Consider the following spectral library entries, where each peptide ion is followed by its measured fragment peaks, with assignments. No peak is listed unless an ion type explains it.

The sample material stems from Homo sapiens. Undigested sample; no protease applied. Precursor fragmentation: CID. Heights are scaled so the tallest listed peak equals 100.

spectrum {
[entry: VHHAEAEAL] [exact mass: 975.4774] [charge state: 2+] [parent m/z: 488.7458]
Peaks
[203.139, 9.3] y2
[332.182, 2.0] y3
[374.195, 2.2] b3
[387.680, 5.9] b7^2+
[403.219, 1.8] y4
[414.193, 5.5] b8-18^2+
[423.198, 100.0] b8^2+
[430.211, 2.8] y8-18^2+
[574.275, 6.8] b5
[645.314, 6.3] b6
[774.354, 24.5] b7
[845.389, 8.9] b8
}
ID confidence: 99%

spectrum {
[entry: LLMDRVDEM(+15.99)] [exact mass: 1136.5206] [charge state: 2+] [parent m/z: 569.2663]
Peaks
[199.180, 11.3] a2
[227.175, 18.6] b2
[277.085, 9.8] y2-18
[456.182, 17.6] y7^2+
[503.719, 21.4] y8-18^2+
[728.411, 13.4] b6
[780.320, 12.8] y6
[843.438, 18.2] b7
[893.345, 15.3] y7-18
[911.359, 100.0] y7
[972.481, 19.7] b8
}
ID confidence: 85%
Next best: LLM(+15.99)DRVDEM (15%)

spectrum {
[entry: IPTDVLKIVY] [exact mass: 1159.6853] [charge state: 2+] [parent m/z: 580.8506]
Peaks
[182.081, 11.8] y1
[281.149, 11.6] y2
[341.254, 14.6] VLK internal
[427.219, 9.1] b4
[454.340, 10.2] VLKI internal
[466.776, 17.6] y8-18^2+
[490.311, 41.6] b9^2+
[522.330, 11.7] y4
[524.307, 100.0] y9^2+
[526.286, 35.1] b5
[635.413, 25.0] y5
[639.370, 20.8] b6
[734.482, 18.7] y6
[767.463, 23.8] b7
[849.511, 13.5] y7
[880.548, 39.1] b8
[950.558, 25.8] y8
[979.618, 59.6] b9
[1047.612, 8.9] y9
}
ID confidence: 99%

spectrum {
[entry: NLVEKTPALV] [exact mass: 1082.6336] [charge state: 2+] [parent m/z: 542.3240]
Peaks
[200.140, 20.8] a2
[228.134, 22.2] b2
[231.170, 3.6] y2
[299.208, 3.0] a3
[309.192, 3.0] b3-18
[327.203, 45.1] b3
[399.261, 10.2] y4
[427.239, 2.9] b8^2+
[428.761, 2.9] y8^2+
[456.246, 7.9] b4
[474.780, 19.3] b9-18^2+
[483.785, 40.7] b9^2+
[500.307, 2.7] y5
[533.324, 4.1] prec-18^2+
[628.404, 13.8] y6
[685.390, 14.1] b6
[739.437, 7.4] y7-18
[757.446, 100.0] y7
[853.480, 11.3] b8
[856.515, 99.5] y8
[966.562, 8.6] b9
}
ID confidence: 99%